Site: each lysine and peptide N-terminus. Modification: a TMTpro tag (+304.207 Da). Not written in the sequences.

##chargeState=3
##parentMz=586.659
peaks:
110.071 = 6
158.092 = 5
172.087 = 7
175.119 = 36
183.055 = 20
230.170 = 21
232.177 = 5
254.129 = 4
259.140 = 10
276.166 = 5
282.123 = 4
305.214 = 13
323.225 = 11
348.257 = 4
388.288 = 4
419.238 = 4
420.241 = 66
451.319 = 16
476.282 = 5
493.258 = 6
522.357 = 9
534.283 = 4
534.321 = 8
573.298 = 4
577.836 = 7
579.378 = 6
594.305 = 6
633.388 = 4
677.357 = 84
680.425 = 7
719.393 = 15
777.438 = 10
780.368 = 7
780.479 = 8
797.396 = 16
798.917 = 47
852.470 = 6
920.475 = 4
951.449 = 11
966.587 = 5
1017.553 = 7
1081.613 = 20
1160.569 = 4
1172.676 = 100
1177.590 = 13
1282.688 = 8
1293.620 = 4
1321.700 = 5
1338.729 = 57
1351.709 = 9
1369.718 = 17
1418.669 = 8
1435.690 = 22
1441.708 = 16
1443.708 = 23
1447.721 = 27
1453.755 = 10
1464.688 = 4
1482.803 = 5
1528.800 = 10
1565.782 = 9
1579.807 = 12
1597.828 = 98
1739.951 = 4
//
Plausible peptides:
#1 N(deam)NKDSNSLTR (98%)
Chemical formula: C60[13C]14H126N18[15N]4O26; Matched intensity: 35%; Cleavages seen: 8 of 9; Observed mass: 1756.955 Da
Assigned peaks:
175.119: y1
276.166: y2
476.282: y4
677.357: y6
1338.729: y9
420.241: b1
534.283: b2
966.587: b3
1081.613: b4
1282.688: b6
1369.718: b7
1482.803: b8
158.092: y1-NH3
259.140: y2-NH3
573.298: y5-NH3
1321.700: y9-NH3
1351.709: b7-H2O
305.214: cleaved tag

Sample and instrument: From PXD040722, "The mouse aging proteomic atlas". organism=Mus musculus. Enzyme used for proteolysis: trypsin. Mass spectrometer: Orbitrap Fusion Lumos.